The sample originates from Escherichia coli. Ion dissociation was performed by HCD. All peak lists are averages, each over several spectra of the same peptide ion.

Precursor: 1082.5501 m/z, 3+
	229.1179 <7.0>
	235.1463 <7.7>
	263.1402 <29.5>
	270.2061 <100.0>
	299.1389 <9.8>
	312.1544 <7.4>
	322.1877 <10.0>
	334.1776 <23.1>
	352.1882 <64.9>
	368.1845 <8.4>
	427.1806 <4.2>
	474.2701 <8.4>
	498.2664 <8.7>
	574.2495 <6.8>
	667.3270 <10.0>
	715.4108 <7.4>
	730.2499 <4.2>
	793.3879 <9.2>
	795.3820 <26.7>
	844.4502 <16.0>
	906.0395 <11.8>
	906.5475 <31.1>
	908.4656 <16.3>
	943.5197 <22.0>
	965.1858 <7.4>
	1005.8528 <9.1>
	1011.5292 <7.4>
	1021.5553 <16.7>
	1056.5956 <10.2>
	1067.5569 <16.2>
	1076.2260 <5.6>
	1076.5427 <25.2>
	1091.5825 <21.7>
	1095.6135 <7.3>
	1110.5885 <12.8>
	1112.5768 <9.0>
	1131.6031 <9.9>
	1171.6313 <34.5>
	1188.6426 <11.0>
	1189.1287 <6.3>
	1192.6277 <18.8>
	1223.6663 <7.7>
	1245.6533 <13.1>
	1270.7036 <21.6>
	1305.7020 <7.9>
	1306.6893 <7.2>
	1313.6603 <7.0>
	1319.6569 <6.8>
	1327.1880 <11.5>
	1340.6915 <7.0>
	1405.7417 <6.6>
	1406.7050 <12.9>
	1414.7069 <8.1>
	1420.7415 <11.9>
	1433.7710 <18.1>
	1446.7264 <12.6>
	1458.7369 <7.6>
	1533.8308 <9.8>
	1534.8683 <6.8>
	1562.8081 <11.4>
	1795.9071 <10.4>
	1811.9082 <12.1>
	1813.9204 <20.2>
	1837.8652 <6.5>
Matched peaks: y6++ (334.1776), y6+ (667.3270), y8+ (795.3820), y9+ (908.4656), y10+ (1021.5553), y21++ (1067.5569), p-H2O+++ (1076.5427), b12+ (1112.5768), y25++ (1245.6533), y14+ (1406.7050), y29-H2O++ (1414.7069)
What it could be: {"LGNN(deam)VSIGAN(deam)AVIESGVELGDNVIIGAGC(cam)FVGK": "25%", "LGN(deam)NVSIGAN(deam)AVIESGVELGDNVIIGAGC(cam)FVGK": "25%", "LGN(deam)N(deam)VSIGANAVIESGVELGDNVIIGAGC(cam)FVGK": "10%"}
The fragments leave the site open.